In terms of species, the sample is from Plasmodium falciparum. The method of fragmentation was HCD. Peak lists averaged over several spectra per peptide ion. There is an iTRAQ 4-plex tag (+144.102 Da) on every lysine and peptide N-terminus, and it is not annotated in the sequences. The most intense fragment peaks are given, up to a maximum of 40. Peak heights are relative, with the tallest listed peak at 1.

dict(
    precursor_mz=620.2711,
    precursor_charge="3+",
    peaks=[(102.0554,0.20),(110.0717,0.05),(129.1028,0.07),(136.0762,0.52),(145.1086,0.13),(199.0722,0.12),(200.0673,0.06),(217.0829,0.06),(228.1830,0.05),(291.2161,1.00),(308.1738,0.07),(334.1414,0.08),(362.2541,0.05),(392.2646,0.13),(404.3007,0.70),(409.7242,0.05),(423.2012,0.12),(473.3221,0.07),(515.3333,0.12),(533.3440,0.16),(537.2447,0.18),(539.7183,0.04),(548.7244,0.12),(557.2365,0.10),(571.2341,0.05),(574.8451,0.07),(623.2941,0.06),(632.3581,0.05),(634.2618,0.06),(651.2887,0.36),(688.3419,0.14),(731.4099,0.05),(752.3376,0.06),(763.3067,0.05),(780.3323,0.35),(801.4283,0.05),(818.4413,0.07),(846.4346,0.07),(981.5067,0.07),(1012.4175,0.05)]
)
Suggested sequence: YDNNEYS[+79.9663]ESEIK
Confidence: 65%
Also possible: YDNNEYSES[+79.9663]EIK - 30%
The site of the modification is ambiguous.
Source protein: Protein DOP1 homolog PFC0245c (PFC0245c, O97239)
Protein positions: 984-995
Organism: Plasmodium falciparum
Peaks accounted for for the first candidate:
102.0554,imm E
136.0762,imm Y
145.1086,intact tag
199.0722,internal-ES-H2O
217.0829,internal-ES
291.2161,y(1)+
308.1738,b(1)+
404.3007,y(2)+
409.7242,y(6)-H3PO4++
423.2012,b(2)+
515.3333,y(3)-H2O+
533.3440,y(3)+
537.2447,b(3)+
623.2941,a(4)+
634.2618,b(4)-NH3+
651.2887,b(4)+
731.4099,y(5)-H2O+
752.3376,a(5)+
763.3067,b(5)-NH3+
780.3323,b(5)+
818.4413,y(6)-H3PO4+
981.5067,y(7)-H3PO4+
1012.4175,b(7)-H3PO4+